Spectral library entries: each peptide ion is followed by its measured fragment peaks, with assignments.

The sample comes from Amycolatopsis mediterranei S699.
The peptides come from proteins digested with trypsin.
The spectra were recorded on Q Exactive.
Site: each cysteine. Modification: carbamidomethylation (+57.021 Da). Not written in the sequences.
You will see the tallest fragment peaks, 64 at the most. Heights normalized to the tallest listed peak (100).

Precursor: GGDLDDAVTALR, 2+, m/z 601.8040
84.0448[2]
84.0810[2]
86.0968[65] [Imm-L/I]
87.0555[4] [a2]
88.0395[4] [Imm-D]
101.0709[2]
102.0551[2]
110.0714[4]
115.0504[10] [b2]
120.0808[2]
127.0496[2]
129.1019[5]
136.0754[10]
143.1174[5] [int. AV-28]
158.0924[9] [y1-17]
159.0763[2] [int. DA-28]
171.1119[2] [int. AV]
173.0552[2] [int. GD]
175.1185[22] [y1]
183.1125[5] [int. VT-18]
185.0551[2]
185.1639[2]
187.0709[4] [int. DA]
187.1436[8]
197.1274[4]
201.1224[18] [int. VT]
207.9736[5]
210.0252[2]
229.1168[9] [int. DL]
230.0766[55] [b3]
271.1750[4] [y2-17]
288.2015[9] [y2]
297.1550[3]
298.1389[2]
302.0967[4] [int. DDA]
315.1654[22] [a4]
327.0922[2]
342.2116[2] [y3-17]
343.1602[6] [b4]
344.1454[5] [int. DLD]
345.1029[9]
359.2391[12] [y3]
401.1659[4] [int. GDLD]
403.2240[2]
430.1886[2] [a5]
440.1733[4] [b5-18]
442.1201[3]
443.2605[2] [y4-17]
458.1855[7] [b5]
460.2865[47] [y4]
516.3138[4]
555.2065[4] [b6-18]
559.3553[37] [y5]
626.2359[2] [b7-18]
630.3921[45] [y6]
644.2483[2] [b7]
645.3577[2]
716.3922[4]
745.4190[64] [y7]
791.3977[5]
817.4113[2]
842.4276[2] [y8-18]
860.4453[100] [y8]
973.5282[10] [y9]
Match confidence: very high, 99%